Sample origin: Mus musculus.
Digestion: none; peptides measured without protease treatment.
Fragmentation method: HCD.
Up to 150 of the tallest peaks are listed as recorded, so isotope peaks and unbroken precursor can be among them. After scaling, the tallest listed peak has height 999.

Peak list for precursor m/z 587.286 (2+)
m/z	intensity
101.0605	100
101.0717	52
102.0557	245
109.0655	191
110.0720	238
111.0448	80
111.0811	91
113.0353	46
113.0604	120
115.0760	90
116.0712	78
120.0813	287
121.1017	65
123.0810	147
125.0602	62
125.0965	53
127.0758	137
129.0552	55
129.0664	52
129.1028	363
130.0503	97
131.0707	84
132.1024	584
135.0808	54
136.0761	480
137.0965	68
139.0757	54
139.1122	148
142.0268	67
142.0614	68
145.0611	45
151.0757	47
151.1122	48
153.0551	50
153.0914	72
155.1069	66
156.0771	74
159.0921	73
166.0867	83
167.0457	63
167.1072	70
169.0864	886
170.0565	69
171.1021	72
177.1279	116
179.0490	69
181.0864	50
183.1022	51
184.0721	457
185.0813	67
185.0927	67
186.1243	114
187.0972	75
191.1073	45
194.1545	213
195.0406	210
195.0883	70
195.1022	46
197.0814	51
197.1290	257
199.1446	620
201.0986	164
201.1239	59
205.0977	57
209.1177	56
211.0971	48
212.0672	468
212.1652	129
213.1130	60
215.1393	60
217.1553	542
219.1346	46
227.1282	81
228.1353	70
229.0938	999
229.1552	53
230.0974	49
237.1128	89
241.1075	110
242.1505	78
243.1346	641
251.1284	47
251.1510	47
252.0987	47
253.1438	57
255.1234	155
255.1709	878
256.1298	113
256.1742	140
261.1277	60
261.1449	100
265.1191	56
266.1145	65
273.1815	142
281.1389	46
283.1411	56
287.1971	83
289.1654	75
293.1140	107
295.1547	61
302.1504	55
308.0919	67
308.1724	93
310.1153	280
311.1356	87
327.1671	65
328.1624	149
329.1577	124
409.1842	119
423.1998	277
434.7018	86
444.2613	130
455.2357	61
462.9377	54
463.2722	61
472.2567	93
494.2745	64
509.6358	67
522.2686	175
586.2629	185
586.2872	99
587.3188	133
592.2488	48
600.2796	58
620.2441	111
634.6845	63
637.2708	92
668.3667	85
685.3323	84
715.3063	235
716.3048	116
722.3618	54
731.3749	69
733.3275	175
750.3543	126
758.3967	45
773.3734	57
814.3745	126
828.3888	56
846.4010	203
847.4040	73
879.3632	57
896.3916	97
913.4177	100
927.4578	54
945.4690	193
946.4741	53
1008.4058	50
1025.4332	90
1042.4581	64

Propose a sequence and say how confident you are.
NNVDGHLYEL
How sure: firm

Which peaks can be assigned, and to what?
132.1024 is y_1, 261.1449 is y_2, 731.3749 is y_6, 846.4010 is y_7, 945.4690 is y_8, 229.0938 is b_2, 328.1624 is b_3, 637.2708 is b_6, 750.3543 is b_7, 913.4177 is b_8, 1042.4581 is b_9, 243.1346 is y_2-H2O, 828.3888 is y_7-H2O, 927.4578 is y_8-H2O, 212.0672 is b_2-NH3, 311.1356 is b_3-NH3, 620.2441 is b_6-NH3, 733.3275 is b_7-NH3, 896.3916 is b_8-NH3, 1025.4332 is b_9-NH3, 201.0986 is a_2, 722.3618 is a_7, 308.1724 is int(GHL), 310.1153 is int(DGH), 409.1842 is int(VDGH), 423.1998 is int(DGHL), 102.0557 is imm. E, 110.0720 is imm. H, 136.0761 is imm. Y, 230.0974 is b_2 isotope, 847.4040 is y_7 isotope, 946.4741 is y_8 isotope

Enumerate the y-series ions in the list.
y1, y2, y6, y7 and y8.

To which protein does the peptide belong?
Ubiquitin carboxyl-terminal hydrolase isozyme L1 (Uchl1, Q9R0P9), residues 166 to 175.

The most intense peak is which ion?
Peak m/z 229.0938 -> b_2: the first 2 residues (NN), charge 1+.